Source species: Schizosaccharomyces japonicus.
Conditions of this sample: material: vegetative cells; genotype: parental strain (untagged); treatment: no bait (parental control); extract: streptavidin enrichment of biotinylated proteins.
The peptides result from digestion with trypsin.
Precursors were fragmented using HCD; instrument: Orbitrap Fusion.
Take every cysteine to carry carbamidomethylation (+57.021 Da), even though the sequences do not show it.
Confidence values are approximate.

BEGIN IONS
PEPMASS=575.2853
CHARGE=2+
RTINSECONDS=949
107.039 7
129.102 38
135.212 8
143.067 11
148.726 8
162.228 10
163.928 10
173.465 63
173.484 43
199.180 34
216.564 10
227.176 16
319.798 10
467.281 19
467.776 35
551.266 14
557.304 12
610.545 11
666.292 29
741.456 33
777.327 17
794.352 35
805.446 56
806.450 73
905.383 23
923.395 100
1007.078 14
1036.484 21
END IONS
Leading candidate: LLEQDTSSEK (confident, 99%)
Chemical formula: C47H80N12O21 | Theoretical neutral mass: 1148.5561 Da | Precursor error: -0.0 ppm | Matched intensity: 43% | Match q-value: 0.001
Peak annotations: y1-H2O at 129.102; a2 at 199.180; b2 at 227.176; y5 at 551.266; y6 at 666.292; y7-NH3 at 777.327; y7 at 794.352; y8-H2O at 905.383; y8 at 923.395; y9 at 1036.484